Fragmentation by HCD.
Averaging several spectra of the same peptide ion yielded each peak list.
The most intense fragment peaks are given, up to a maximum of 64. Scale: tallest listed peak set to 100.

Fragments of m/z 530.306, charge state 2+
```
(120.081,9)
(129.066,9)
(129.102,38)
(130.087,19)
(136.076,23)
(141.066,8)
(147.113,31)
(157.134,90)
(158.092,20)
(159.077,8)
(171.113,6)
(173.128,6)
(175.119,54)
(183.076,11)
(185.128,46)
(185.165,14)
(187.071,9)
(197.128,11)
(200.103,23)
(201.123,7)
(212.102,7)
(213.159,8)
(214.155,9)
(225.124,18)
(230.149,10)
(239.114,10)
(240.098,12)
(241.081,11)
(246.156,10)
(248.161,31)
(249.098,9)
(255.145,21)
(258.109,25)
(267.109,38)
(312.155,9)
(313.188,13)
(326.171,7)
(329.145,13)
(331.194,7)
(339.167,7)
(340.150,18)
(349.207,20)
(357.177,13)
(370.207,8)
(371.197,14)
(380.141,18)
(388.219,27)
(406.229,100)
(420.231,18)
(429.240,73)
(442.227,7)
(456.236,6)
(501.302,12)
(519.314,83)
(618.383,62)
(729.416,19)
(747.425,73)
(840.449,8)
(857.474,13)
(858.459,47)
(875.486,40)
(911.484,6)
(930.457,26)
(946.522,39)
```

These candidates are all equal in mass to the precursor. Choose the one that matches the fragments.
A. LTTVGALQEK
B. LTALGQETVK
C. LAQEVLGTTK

Candidate C.

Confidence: almost certain, 99%
Peak assignments: y1-H2O 129.10, y1-NH3 130.09, GT-H2O internal 141.07, y1 147.11, a2 157.13, GT internal 159.08, LG internal 171.11, b2 185.13, VL-CO internal 185.17, AQ internal 200.10, VL internal 213.16, y2-H2O 230.15, QE-H2O internal 240.10, y2 248.16, QE internal 258.11, b3 313.19, AQE internal 329.15, y3-H2O 331.19, QEV-H2O internal 339.17, y3 349.21, QEV internal 357.18, y4-H2O 388.22, y4 406.23, y8-H2O++ 429.24, b4 442.23, y5-H2O 501.30, y5 519.31, y6 618.38, y7-H2O 729.42, y7 747.43, y8-H2O 857.47, y8-NH3 858.46, y8 875.49, y9 946.52